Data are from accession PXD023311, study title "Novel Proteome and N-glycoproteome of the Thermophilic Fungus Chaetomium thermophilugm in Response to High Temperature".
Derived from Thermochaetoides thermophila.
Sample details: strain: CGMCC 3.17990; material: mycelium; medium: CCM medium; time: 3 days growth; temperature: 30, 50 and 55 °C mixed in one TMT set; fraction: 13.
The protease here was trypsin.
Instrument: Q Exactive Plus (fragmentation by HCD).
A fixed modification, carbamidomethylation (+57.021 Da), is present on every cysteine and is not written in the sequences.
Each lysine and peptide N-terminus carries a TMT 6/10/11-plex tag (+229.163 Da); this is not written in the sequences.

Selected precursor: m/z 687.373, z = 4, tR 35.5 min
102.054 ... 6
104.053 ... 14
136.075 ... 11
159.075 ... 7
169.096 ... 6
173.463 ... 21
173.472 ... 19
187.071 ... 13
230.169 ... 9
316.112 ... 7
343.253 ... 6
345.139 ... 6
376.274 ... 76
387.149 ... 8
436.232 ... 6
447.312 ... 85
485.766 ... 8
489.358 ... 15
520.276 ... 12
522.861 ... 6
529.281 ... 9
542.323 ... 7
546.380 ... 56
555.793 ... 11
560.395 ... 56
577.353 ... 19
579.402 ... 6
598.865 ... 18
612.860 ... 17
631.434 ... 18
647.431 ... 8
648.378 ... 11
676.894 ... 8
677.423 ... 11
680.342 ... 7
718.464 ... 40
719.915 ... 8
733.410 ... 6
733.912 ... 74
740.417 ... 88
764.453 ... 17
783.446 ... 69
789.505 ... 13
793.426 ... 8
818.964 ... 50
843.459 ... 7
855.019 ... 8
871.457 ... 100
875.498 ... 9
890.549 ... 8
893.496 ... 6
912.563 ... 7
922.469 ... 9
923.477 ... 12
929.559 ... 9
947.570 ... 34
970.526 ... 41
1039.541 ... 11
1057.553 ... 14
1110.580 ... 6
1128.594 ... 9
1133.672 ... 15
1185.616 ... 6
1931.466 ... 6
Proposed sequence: LSFYMVSAGEEAVSVGTASALAK (very high, 99%)
Mods: only the fixed ones | Intensity explained: 57% | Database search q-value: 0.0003 | Neutral mass: 2745.463 Da | Residues the ladder does not order: S2-F3, E10-V13, S14-V15
Assignments: b5+ at 871.457; b4+ at 740.417; y2+ at 447.312; y1+ at 376.274; y3+ at 560.395; b6+ at 970.526; y5+ at 718.464; y8+ at 947.570; b3+ at 577.353; y4+ at 631.434; y10+ at 1133.672; b7+ at 1057.553; immonium M at 104.053; int GE at 187.071; y6+ at 789.505; b7-H2O+ at 1039.541; immonium Y at 136.075; intact tag at 230.169; y8-H2O+ at 929.559; b8+ at 1128.594; int AGEE at 387.149; y7+ at 890.549; int GEE at 316.112; a5+ at 843.459; int SA at 159.075; b8-H2O+ at 1110.580; b1+ at 343.253; immonium E at 102.054; b9+ at 1185.616; int SAGE at 345.139